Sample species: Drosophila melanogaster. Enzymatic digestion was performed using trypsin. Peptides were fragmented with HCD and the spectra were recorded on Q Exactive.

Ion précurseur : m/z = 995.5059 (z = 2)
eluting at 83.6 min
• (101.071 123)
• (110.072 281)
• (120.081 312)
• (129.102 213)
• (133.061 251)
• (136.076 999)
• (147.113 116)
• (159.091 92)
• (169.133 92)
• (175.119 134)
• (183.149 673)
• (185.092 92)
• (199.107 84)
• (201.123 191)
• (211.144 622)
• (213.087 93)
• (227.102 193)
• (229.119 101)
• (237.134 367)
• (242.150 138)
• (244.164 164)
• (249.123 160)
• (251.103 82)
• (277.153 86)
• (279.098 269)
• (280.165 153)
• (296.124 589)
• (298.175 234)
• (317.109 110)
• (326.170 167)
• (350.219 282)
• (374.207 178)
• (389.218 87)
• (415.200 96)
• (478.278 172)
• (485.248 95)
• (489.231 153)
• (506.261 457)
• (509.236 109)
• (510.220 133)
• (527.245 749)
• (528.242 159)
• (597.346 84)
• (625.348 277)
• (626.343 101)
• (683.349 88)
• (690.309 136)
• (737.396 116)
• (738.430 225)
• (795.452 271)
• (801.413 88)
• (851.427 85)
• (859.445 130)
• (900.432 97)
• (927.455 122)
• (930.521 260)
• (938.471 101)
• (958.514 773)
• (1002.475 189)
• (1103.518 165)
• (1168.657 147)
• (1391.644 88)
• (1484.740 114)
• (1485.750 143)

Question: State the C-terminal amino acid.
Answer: Asparagine [N].

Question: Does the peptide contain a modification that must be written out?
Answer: No reportable modification.

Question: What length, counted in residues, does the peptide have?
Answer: The peptide has 17 residues.

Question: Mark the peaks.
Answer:
101.071	Q immonium
110.072	H immonium
120.081	F immonium
133.061	y1
136.076	Y immonium
183.149	internal PI-CO
185.092	internal DP-CO
201.123	internal IS
211.144	internal PI
213.087	internal DP
237.134	b2
242.150	internal LQ
277.153	internal LY
279.098	y2-NH3
280.165	internal PIS-H2O
296.124	y2
298.175	internal PIS
317.109	internal SND
326.170	internal DPL
350.219	b3
374.207	internal YPI
389.218	internal LQF
478.278	b4
489.231	y4-NH3
506.261	y4
527.245	internal PISND
625.348	b5
738.430	b6
795.452	b7
930.521	a8
958.514	b8
1168.657	b10

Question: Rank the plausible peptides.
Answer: VHLQFLGYPISNDPLYN, probability 0.99

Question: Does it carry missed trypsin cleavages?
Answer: No, none.

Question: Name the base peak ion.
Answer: Identity of m/z 136.076: Y immonium - the immonium ion of tyrosine.